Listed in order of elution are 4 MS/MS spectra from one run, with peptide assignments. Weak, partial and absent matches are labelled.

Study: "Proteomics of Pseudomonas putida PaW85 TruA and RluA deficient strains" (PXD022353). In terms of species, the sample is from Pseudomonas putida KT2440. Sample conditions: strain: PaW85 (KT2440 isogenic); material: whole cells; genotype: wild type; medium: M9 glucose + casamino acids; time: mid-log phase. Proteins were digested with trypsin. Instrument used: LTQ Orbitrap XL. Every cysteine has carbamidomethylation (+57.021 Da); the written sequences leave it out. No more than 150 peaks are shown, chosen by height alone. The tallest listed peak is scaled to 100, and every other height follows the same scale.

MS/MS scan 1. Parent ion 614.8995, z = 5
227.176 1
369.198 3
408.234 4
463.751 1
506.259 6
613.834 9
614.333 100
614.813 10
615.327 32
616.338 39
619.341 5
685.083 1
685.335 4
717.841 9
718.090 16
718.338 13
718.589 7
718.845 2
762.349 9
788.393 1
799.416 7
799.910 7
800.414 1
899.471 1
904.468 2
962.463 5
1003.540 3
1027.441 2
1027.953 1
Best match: SIMDMEHGEQISIPGRDIDEPVLHHGR as its M+2 isotope 60%
What each peak is:
y3 369.198
y7²⁺ 408.234
y8-H2O²⁺ 463.751
y4 506.259
y5 619.341
y14²⁺ 799.416
y16²⁺ 899.471

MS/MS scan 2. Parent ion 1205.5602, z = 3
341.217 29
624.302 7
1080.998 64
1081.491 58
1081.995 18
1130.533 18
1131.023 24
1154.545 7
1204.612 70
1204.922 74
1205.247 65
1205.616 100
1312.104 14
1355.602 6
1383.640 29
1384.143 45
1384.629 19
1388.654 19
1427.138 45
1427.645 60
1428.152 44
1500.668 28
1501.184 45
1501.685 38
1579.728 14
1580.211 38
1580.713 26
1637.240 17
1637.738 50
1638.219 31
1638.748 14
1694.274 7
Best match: NLLDGTFSGSSFQVGANSNESISFGMKDVSATSMK as its M+1 isotope 70% / N[Deamidated]LLDGTFSGSSFQVGANSNESISFGMKDVSATSMK 10%
What each peak is, taking the likeliest candidate:
b3 341.217
y6 624.302
y21²⁺ 1080.998
y21²⁺ M+1 1081.491
y21²⁺ M+2 1081.995
y22²⁺ 1130.533
y11 1154.545
y27²⁺ 1383.640
y27²⁺ M+1 1384.143
y13 1388.654
y28²⁺ 1427.138
y28²⁺ M+1 1427.645
y28²⁺ M+2 1428.152
y31²⁺ 1579.728
y32²⁺ 1637.240
y32²⁺ M+1 1637.738

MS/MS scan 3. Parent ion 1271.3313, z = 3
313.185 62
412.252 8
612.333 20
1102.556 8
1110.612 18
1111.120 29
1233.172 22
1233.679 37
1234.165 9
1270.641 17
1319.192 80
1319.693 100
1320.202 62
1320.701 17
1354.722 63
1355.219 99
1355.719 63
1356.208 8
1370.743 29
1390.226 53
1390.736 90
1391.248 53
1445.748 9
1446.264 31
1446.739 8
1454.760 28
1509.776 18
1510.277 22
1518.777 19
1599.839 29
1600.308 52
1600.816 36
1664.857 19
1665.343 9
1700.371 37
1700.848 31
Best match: AQIVAEYQQ[Deamidated]AAGDTGSPEVQVALLTANINKLQGHFK as its M+1 isotope 75% / AQIVAEYQ[Deamidated]QAAGDTGSPEVQVALLTANINKLQGHFK as its M+1 isotope 10%
What each peak is, taking the likeliest candidate:
b3 313.185
b4 412.252
b6 612.333
y20²⁺ 1110.612
y20²⁺ M+1 1111.120
y23²⁺ 1233.172
y23²⁺ M+1 1233.679
y25²⁺ 1319.192
y25²⁺ M+1 1319.693
y25²⁺ M+2 1320.202
y25²⁺ M+3 1320.701
y26²⁺ 1354.722
y26²⁺ M+1 1355.219
y26²⁺ M+2 1355.719
y12 1370.743
y27²⁺ 1390.226
y27²⁺ M+1 1390.736
y27²⁺ M+2 1391.248
y28-H2O²⁺ 1445.748
y28-NH3²⁺ 1446.264
y28²⁺ 1454.760
y29-H2O²⁺ 1509.776
y29-H2O²⁺ M+1 1510.277
y29²⁺ 1518.777
y30²⁺ 1600.308
y30²⁺ M+1 1600.816
y31²⁺ 1664.857
y32²⁺ 1700.371

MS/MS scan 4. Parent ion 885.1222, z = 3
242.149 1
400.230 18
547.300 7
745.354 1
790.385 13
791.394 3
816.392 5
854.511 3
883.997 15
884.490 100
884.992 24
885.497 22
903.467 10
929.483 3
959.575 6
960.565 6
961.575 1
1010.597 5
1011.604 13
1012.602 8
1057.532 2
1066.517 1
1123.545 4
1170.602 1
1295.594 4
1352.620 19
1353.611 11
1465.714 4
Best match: ATQM[Oxidation]ALEAIQILGGN[Deamidated]GYINEFPAGR as its M+2 isotope 90%
Bonds covered: 9 of 24
Stretches of unproven order: A1-I11, G14-N15, N19-E20, P22-R25
What each peak is:
int(IQ) 242.149
y4 400.230
y5 547.300
y7 790.385
y7 M+1 791.394
y8 903.467
y9 1066.517
y10 1123.545
y12 1295.594
y13 1352.620
y14 1465.714